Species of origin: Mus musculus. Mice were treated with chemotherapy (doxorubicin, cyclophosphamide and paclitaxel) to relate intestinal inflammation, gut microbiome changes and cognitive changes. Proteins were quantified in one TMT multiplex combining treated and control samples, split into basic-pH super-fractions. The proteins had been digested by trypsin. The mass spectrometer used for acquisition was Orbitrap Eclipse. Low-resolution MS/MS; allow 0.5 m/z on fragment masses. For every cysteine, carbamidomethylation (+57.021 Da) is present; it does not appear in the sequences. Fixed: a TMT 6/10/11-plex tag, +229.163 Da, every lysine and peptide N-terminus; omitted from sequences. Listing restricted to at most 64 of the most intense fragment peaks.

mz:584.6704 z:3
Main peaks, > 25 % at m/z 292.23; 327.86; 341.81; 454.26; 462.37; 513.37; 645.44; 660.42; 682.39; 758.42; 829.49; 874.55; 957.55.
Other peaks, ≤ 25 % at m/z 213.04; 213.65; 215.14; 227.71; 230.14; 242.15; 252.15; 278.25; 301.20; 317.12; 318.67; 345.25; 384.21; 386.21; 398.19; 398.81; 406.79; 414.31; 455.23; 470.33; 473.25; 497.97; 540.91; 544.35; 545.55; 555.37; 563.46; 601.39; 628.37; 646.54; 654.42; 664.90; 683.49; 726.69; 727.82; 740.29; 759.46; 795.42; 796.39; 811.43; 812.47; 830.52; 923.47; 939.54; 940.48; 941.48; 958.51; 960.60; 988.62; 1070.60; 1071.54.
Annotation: 345.25 is y3 | 473.25 is y4 | 544.35 is y5 | 645.44 is y6 | 758.42 is y7 | 829.49 is y8 | 957.55 is y9 | 1070.60 is y10 | 317.12 is b1 | 454.26 is b2 | 227.71 is b2^2 | 292.23 is b3^2 | 682.39 is b4 | 341.81 is b4^2 | 795.42 is b5 | 398.19 is b5^2 | 923.47 is b6 | 462.37 is b6^2 | 497.97 is b7^2 | 628.37 is y6-NH3 | 812.47 is y8-NH3 | 939.54 is y9-H2O | 940.48 is y9-NH3 | 470.33 is y9-H2O^2 | 555.37 is a3 | 654.42 is a4 | 545.55 is y5 isotope | 646.54 is y6 isotope | 683.49 is b4 isotope | 796.39 is b5 isotope | 830.52 is y8 isotope | 941.48 is y9-NH3 isotope | 958.51 is y9 isotope | 1071.54 is y10 isotope
First choice: SHEVIQALTAQGIR - confident, 99%
Mods: only the fixed ones; Elemental formula: C73[13C]4H131N22[15N]O23; Theoretical neutral mass: 1750.9893 Da; Precursor error: +0.1 ppm; Cleavages seen: 11 of 13; Species: Mus musculus; Precursor neutral mass: 1750.989 Da